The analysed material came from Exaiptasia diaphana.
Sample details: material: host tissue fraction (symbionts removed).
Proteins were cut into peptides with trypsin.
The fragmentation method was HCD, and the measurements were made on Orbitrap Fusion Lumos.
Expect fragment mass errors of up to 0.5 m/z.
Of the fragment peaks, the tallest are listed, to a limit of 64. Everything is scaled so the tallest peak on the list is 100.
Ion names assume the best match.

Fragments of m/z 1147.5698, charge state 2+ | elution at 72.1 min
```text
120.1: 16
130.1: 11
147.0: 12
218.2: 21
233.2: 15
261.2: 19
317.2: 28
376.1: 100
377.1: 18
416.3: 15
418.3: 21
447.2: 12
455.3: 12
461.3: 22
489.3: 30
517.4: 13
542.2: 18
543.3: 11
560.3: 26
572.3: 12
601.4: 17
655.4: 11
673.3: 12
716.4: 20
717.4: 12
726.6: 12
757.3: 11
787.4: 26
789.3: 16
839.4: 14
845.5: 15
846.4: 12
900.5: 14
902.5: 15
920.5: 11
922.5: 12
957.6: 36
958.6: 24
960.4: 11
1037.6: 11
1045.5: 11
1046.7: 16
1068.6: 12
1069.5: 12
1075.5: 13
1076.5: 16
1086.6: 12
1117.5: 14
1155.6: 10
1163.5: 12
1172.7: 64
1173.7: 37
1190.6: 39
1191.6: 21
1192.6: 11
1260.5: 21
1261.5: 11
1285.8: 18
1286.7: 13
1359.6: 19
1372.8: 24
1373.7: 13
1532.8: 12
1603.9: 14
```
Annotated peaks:
147.0 y1 +K
218.2 y2 +A
317.2 y3 +V
416.3 y4 +V
601.4 y6 +NA
716.4 y7 +D
787.4 y8 +A
900.5 y9 +L
957.6 y10 +G
1172.7 y12 +SQ
1285.8 y13 +I
1372.8 y14 +S
1532.8 y15 +C(+57.02)
1603.9 y16 +A
1046.7 y20 2+
922.5 b8
130.1 y1-NH3
1068.6 y11-NH3
1155.6 y12-NH3
560.3 b5-H2O
673.3 b6-H2O
958.6 y10 isotope
1173.7 y12 isotope
1286.7 y13 isotope
1373.7 y14 isotope
Best match: TTPYDIAC(+57.02)SISQGLADNAVVAK
Estimated probability: 99%
Alternatives: none
Mods: carbamidomethylation on C8
Chemical formula: C98H160N26O35S
Theoretical neutral mass: 2293.1260 Da
Precursor mass error: -0.4 ppm
Bond coverage: 15 of 21
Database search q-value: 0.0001
Protein: threonine--tRNA ligase (A0A913WPH8)
Position in protein: 122-143
Species: Exaiptasia diaphana
Order not shown by the fragments: P3-I6, S11-Q12, N17-A18